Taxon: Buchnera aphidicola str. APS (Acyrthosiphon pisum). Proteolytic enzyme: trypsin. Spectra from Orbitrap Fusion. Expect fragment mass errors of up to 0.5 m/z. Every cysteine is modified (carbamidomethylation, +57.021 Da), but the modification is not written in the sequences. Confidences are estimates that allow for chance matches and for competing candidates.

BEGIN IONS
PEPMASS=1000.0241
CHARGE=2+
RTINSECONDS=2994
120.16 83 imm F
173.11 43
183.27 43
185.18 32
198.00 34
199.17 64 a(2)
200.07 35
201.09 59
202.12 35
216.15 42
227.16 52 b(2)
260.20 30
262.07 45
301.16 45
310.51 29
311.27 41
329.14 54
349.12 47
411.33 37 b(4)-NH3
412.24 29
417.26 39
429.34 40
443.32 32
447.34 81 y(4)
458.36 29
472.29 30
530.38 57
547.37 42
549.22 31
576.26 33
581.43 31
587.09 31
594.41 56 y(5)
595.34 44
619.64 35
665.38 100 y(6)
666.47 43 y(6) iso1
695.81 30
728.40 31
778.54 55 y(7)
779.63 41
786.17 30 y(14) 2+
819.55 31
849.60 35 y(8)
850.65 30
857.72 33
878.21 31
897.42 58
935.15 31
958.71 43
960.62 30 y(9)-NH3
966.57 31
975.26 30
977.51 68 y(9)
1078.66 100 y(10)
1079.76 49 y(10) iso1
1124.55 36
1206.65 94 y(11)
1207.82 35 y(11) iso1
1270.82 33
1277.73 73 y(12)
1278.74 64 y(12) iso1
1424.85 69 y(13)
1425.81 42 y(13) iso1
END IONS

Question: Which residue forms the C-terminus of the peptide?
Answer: R (arginine).

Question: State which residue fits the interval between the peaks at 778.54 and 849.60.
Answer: The residue matching the gap of 71.06 is alanine (A), residue mass 71.04.

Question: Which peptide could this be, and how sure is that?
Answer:
- LISNFFAQTQALAFGQSR [high, 99%]

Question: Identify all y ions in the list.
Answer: y4, y5, y6, y7, y8, y9, y10, y11, y12, y13 and y14.